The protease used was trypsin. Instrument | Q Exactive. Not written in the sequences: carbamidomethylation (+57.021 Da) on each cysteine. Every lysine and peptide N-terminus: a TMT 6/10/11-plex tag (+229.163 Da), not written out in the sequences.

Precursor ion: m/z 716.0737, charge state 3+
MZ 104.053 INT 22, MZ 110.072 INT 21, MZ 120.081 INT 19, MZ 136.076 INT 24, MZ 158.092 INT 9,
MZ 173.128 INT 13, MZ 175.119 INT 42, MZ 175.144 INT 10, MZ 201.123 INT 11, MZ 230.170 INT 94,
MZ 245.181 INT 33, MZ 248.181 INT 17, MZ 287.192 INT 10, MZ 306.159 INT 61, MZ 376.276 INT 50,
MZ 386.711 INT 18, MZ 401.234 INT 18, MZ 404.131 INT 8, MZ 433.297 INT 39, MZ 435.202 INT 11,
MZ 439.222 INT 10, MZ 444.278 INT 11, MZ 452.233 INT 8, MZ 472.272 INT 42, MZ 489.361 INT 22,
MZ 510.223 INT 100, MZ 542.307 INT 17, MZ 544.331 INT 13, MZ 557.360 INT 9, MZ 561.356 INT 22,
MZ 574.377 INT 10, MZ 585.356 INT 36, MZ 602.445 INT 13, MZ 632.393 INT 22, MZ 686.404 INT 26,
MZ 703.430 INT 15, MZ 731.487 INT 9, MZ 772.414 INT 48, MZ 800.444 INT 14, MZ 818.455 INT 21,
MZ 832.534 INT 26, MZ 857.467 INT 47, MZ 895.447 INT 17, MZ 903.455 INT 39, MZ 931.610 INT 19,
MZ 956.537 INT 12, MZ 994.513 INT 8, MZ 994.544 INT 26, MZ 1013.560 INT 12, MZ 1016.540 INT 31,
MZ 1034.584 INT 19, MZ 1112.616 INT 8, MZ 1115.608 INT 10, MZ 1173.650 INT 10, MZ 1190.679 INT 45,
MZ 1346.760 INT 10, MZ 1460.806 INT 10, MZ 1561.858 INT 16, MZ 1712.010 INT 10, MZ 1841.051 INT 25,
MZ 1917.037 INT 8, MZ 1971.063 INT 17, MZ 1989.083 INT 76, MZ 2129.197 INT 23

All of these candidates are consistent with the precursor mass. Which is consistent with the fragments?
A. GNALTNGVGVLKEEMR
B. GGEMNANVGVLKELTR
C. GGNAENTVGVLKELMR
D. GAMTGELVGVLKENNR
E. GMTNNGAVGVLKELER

Answer: A

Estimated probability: 0.99
Marked peaks:
104.053 → imm. M
158.092 → y1-NH3
175.119 → y1
230.170 → intact tag
287.192 → b1
306.159 → y2
401.234 → b2
435.202 → y3
444.278 → a3
472.272 → b3
557.360 → a4
585.356 → b4
686.404 → b5
800.444 → b6
857.467 → b7
956.537 → b8
1013.560 → b9
1034.584 → y6
1112.616 → b10
1173.650 → y8-NH3
1190.679 → y8
1346.760 → y10
1460.806 → y11
1561.858 → y12
1712.010 → b13
1841.051 → b14